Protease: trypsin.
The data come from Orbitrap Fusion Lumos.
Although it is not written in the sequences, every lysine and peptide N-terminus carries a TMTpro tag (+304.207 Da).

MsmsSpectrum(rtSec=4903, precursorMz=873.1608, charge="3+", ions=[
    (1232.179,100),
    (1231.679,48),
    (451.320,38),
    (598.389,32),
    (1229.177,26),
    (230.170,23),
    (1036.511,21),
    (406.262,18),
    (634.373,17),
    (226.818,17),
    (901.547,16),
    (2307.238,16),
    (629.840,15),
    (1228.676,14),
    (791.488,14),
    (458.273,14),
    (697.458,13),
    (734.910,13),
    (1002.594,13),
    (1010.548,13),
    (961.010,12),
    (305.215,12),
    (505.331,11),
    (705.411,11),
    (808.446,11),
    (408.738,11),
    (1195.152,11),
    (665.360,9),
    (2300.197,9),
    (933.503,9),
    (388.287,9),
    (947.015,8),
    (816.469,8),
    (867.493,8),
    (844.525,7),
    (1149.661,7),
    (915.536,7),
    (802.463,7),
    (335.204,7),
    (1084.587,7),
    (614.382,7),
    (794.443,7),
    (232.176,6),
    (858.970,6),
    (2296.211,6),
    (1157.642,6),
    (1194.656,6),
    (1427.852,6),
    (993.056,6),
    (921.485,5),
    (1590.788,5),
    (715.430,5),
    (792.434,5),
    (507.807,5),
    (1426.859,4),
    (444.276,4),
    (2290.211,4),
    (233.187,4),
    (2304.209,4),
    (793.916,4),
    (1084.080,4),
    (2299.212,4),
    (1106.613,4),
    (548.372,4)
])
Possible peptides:
1) TVEASEDKFTGFVFK	0.99
Modifications: only the fixed ones
Monoisotopic mass: 2616.4621 Da
Precursor mass error: -0.6 ppm
Backbone bonds with an ion: 13 of 14
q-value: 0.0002
Explained peaks:
- 451.320: y1
- 598.389: y2
- 697.458: y3
- 844.525: y4
- 901.547: y5
- 1002.594: y6
- 1149.661: y7
- 791.488: y8^2
- 1106.613: y14^2
- 406.262: b1
- 505.331: b2
- 634.373: b3
- 705.411: b4
- 921.485: b6
- 1036.511: b7
- 734.910: b8^2
- 808.446: b9^2
- 858.970: b10^2
- 961.010: b12^2
- 1010.548: b13^2
- 1084.080: b14^2
- 867.493: precursor-NH3^3
- 305.215: tag ion
- 1084.587: b14^2 13C